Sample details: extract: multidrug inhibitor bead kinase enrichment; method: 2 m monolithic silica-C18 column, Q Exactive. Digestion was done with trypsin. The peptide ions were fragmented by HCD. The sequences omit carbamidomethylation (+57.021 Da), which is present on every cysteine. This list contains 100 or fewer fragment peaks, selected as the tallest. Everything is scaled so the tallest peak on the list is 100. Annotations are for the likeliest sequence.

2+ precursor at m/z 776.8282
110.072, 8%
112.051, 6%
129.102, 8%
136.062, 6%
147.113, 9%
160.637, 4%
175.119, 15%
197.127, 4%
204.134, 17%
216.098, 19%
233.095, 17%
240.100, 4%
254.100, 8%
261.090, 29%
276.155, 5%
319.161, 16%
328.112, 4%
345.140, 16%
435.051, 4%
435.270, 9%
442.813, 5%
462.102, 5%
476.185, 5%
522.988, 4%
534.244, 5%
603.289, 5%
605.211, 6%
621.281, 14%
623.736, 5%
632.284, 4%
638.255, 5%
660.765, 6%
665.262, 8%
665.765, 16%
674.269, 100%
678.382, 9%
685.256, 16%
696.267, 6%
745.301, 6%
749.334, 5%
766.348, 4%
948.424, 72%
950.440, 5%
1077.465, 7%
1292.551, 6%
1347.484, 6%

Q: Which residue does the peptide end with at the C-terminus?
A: Lysine [K].

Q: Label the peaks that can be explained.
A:
129.10 y1-H2O
147.11 y1
204.13 y2
233.10 a2
261.09 b2
319.16 y3
345.14 internal-ESQ
476.19 b4
534.24 y5
621.28 y6
685.26 b6-NH3
948.42 y9
1077.47 y10
1292.55 y12

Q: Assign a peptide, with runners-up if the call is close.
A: MESQEPTESSQN[Deamidated]GK
Assignment confidence: near certain
Competing matches: none in contention